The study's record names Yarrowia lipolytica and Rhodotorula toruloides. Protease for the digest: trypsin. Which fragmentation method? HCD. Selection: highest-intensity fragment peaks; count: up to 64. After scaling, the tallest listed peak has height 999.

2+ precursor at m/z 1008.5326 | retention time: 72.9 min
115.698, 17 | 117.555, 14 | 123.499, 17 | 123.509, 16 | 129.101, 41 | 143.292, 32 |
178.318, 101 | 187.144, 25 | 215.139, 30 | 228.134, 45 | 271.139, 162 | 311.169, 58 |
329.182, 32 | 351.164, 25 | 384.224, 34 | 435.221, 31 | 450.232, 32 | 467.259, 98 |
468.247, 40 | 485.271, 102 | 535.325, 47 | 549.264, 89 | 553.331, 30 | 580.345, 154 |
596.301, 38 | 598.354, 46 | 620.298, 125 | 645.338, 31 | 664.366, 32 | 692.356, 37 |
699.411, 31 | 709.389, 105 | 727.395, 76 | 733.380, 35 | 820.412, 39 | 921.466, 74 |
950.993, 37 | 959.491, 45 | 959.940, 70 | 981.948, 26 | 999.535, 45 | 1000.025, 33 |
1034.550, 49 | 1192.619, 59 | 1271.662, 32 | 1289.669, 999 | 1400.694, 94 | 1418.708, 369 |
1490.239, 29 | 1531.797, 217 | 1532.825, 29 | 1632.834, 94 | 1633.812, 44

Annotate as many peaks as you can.
435.221 y5, 549.264 y7, 620.298 y8, 733.380 y9, 820.412 y10, 921.466 y11, 1034.550 y12, 1192.619 y14, 1289.669 y15, 645.338 y15++, 1418.708 y16, 1531.797 y17, 1632.834 y18, 271.139 b3, 384.224 b4, 485.271 b5, 598.354 b6, 727.395 b7, 1271.662 y15-H2O, 1400.694 y16-H2O, 467.259 b5-H2O, 468.247 b5-NH3, 580.345 b6-H2O, 709.389 b7-H2O, 129.101 a2, 999.535 precursor-H2O++, 1000.025 precursor-NH3++, 187.144 internal-LT-CO, 215.139 internal-LT, 228.134 internal-NL, 311.169 internal-NLT-H2O, 329.182 internal-NLT

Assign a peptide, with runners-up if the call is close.
GVNLTIEPGTITSIAGGSGSGK - 99%

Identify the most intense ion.
It is y15 at m/z 1289.669: the last 15 residues (PGTITSIAGGSGSGK), charge 1+.

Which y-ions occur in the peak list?
y5, y7, y8, y9, y10, y11, y12, y14, y15, y16, y17 and y18.

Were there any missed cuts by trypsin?
Zero missed sites.